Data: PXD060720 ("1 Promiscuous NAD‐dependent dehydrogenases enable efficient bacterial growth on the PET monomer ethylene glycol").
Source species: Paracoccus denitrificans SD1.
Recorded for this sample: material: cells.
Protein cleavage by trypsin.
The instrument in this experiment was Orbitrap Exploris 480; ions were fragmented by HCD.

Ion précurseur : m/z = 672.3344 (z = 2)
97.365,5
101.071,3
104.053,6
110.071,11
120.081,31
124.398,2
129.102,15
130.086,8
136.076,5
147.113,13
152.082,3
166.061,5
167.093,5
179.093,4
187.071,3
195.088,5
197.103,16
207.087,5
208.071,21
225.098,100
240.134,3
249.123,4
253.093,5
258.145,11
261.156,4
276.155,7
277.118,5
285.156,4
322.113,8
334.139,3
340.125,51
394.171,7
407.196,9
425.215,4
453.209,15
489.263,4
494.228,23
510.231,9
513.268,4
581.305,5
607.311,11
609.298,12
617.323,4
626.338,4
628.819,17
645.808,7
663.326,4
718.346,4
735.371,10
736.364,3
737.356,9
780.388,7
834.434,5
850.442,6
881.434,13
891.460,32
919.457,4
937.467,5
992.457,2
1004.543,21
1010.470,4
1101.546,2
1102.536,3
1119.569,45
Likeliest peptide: SHDLGVQISMEK, confident
PTMs: none
Precursor error: -0.6 ppm
Intensity explained: 75%
Bonds covered: 11 of 11
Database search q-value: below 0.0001
Observed mass: 1342.654 Da
Peaks accounted for:
147.113  y1 +K
276.155  y2 +E
407.196  y3 +M
494.228  y4 +S
607.311  y5 +I
735.371  y6 +Q
834.434  y7 +V
891.460  y8 +G
1004.543  y9 +L
1119.569  y10 +D
628.819  y11^2+ +H
225.098  b2 +SH
340.125  b3 +D
453.209  b4 +L
510.231  b5 +G
609.298  b6 +V
737.356  b7 +Q
850.442  b8 +I
937.467  b9 +S
129.102  y1-H2O
130.086  y1-NH3
258.145  y2-H2O
718.346  y6-NH3
1102.536  y10-NH3
207.087  b2-H2O
322.113  b3-H2O
919.457  b9-H2O
197.103  a2
425.215  a4
581.305  a6
663.326  precursor-H2O^2+
253.093  HD internal
285.156  GVQ internal
101.071  imm Q
104.053  imm M
110.071  imm H